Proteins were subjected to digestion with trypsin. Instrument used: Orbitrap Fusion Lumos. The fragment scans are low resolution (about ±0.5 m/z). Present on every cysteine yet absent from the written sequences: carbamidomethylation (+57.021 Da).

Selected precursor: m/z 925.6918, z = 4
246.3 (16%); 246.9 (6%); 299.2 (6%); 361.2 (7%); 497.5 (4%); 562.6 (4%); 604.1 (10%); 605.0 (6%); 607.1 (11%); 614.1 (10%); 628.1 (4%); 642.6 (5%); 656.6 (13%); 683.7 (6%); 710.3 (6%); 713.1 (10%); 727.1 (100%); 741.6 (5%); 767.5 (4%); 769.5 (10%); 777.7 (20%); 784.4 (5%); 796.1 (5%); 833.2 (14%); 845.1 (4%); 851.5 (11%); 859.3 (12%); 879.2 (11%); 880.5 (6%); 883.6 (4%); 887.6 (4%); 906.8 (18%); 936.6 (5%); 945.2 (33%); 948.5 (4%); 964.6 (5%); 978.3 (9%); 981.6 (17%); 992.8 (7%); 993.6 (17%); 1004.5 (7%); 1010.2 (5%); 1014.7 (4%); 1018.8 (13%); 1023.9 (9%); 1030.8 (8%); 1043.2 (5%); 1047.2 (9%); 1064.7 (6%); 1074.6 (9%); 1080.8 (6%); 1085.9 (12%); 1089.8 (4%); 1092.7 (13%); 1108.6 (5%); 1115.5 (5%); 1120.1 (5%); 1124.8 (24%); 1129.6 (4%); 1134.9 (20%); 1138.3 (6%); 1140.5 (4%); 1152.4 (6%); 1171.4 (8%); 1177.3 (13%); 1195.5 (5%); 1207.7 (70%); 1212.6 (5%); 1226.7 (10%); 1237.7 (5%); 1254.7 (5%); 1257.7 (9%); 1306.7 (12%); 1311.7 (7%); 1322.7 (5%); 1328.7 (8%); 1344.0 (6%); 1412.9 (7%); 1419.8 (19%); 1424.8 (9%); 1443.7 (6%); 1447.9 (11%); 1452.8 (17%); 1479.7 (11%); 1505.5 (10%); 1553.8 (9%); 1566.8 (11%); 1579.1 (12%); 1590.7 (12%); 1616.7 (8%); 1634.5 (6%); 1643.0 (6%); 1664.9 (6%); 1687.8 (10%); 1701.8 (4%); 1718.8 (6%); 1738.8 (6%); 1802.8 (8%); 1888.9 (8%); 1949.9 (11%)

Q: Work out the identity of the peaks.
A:
y2	246.3
b3	299.2
y3	361.2
b11^2	607.1
y11^2	614.1
b12^2	656.6
b13^2	713.1
y13^2	727.1
b7	769.5
b14^2	777.7
y15^2	833.2
b15^2	859.3
b16^2	887.6
y16^2	906.8
b17^2	945.2
y18^2	992.8
y9	1014.7
b18^2	1018.8
y27^3	1023.9
y28^3	1047.2
y29^3	1085.9
b20-H2O^2	1115.5
b20^2	1124.8
y10	1129.6
y30^3	1134.9
y31^3	1177.3
b11	1212.6
y11	1226.7
b22^2	1237.7
b12	1311.7
b13	1424.8
y13	1452.8
b14	1553.8
y15	1664.9
b17	1888.9

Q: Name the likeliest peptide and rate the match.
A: AVQFDAHGDRDVIEYGDFPDPEPDRGEVLVDVK
Conf.: 99%

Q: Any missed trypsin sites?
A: 2: after R10 and R25.

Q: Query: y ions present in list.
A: y2, y3, y9, y10, y11, y13, y15, y16, y18, y27, y28, y29, y30 and y31.